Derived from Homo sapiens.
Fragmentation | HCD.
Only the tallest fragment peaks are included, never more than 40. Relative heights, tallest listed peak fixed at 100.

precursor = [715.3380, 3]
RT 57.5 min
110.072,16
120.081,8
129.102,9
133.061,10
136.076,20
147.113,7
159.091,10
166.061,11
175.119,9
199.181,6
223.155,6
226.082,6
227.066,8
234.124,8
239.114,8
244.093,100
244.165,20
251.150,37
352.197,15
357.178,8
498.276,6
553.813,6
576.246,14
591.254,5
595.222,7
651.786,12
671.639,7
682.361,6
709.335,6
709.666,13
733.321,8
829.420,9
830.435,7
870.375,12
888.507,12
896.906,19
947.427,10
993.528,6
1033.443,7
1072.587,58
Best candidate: IHTPLESFWYHDMENPK
Match confidence: high
Elemental formula: C99H138N24O28S | Calculated monoisotopic mass: 2142.9833 Da | Explained intensity: 40% | Backbone bonds with an ion: 7 of 16 | Species: Homo sapiens | Measured neutral mass: 2142.992 Da
Ion assignments:
- 110.072: imm. H
- 120.081: imm. F
- 129.102: y1-H2O
- 136.076: imm. Y
- 147.113: y1
- 159.091: imm. W
- 223.155: a2
- 244.165: y2
- 251.150: b2
- 352.197: b3
- 709.335: p-H2O+++
- 709.666: p-NH3+++
- 733.321: y6
- 870.375: y7
- 896.906: y14++
- 947.427: y15++
- 1033.443: y8